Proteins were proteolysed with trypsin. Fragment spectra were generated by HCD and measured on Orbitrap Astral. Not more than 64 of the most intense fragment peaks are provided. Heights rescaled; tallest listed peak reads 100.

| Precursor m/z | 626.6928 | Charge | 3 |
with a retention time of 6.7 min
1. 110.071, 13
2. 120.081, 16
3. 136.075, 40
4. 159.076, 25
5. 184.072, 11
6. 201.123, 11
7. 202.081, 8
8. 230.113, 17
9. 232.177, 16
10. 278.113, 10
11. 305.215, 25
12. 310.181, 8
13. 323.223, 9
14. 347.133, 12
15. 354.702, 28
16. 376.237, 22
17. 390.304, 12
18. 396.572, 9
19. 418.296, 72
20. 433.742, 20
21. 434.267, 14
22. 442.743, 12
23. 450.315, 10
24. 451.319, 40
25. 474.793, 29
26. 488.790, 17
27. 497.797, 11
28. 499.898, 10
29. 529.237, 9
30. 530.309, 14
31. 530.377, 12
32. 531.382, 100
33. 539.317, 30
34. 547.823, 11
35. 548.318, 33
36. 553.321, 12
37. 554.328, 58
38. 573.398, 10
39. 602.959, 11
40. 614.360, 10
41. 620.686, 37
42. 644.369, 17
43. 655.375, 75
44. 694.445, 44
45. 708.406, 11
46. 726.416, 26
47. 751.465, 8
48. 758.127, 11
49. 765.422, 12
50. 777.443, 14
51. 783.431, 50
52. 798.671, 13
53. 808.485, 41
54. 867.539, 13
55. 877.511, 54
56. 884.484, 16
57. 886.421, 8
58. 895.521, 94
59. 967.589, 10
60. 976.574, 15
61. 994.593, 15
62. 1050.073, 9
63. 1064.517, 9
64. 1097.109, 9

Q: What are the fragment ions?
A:
451.319,y1
554.328,y2
655.375,y3
726.416,y4
783.431,y5
884.484,y6
442.743,y6++
418.296,b1
531.382,b2
694.445,b3
751.465,b4
808.485,b5
895.521,b6
994.593,b7
708.406,y4-H2O
354.702,y4-H2O++
765.422,y5-H2O
433.742,y6-H2O++
877.511,b6-H2O
976.574,b7-H2O
390.304,a1
620.686,precursor-H2O+++
159.076,TG internal
184.072,GGS-H2O internal
201.123,VT internal
202.081,GGS internal
230.113,TGA internal
278.113,YGG internal
136.075,immonium Y
305.215,whole tag

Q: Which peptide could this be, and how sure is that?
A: (+304.21)-IIYGGSVTGATCK(+304.21) (very strong, 99%)

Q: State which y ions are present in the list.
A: y1, y2, y3, y4, y5 and y6.